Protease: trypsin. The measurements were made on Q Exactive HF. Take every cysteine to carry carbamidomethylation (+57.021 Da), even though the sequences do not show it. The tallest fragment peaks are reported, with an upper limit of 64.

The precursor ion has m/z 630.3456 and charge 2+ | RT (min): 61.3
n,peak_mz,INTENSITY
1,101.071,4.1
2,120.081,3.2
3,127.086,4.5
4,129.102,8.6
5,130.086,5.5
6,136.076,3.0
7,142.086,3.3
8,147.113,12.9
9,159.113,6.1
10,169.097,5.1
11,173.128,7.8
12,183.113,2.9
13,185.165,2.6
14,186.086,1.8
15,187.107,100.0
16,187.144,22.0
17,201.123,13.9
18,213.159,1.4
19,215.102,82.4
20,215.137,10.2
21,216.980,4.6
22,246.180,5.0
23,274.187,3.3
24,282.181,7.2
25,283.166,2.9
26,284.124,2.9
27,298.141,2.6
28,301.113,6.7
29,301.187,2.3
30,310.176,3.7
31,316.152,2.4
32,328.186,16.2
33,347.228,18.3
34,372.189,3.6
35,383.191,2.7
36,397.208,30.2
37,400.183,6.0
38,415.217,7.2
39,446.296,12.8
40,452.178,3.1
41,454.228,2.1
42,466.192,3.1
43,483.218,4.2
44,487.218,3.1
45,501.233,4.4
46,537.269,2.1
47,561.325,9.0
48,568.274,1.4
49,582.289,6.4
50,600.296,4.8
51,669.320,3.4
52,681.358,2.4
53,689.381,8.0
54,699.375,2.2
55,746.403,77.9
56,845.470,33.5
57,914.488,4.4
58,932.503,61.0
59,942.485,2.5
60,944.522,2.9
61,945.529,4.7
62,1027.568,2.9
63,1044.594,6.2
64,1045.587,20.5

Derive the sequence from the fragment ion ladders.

The 2+ precursor at m/z 630.3456 corresponds to a neutral mass of 1258.677 Da.

Take water plus a proton (19.018) as the start and read the y series from the C-terminus:
y1 147.113: +128.095 = K
y2 246.180: +99.067 = V
y3 347.228: +101.048 = T
y4 446.296: +99.068 = V
y5 561.325: +115.029 = D
y6 689.381: +128.056 = Q
y7 746.403: +57.022 = G
y8 845.470: +99.067 = V
y9 932.503: +87.033 = S
y10 1045.587: +113.084 = L/I
Step from the final y ion to the whole peptide (MH+): 214.10 = possibly D + V

The b-ion series, read from the N-terminus, with a start of 1.007 (one proton):
b2 215.102: +214.095 = possibly D + V
b3 328.186: +113.084 = L/I
b4 415.217: +87.031 = S

The steps fix <214.095>LSVGQDVTVK, where a mass stands for residues that they leave open. Read L as L or I.

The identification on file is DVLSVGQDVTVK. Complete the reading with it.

The gap of 214.095 is DV, calculated 214.095.
Peptide mass: 1258.677 Da (calculated).

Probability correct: 99%
Fragment matches: 187.107: a2 | 215.102: b2 | 746.403: y7 | 932.503: y9 | 845.470: y8 | 397.208: b4-H2O | 1045.587: y10 | 347.228: y3 | 328.186: b3 | 201.123: internal LS | 147.113: y1 | 446.296: y4 | 561.325: y5 | 129.102: y1-H2O | 689.381: y6 | 173.128: internal LS-CO | 415.217: b4 | 301.113: internal GQD | 400.183: internal VGQD | 130.086: y1-NH3 | 246.180: y2 | 914.488: y9-H2O | 101.071: imm Q | 310.176: b3-H2O | 372.189: internal SVGQ | 183.113: internal LS-H2O | 1027.568: y10-H2O | 185.165: internal VL-CO | 298.141: internal DVT-H2O | 681.358: b7-H2O | 316.152: internal DVT | 186.086: internal GQ | 213.159: internal VL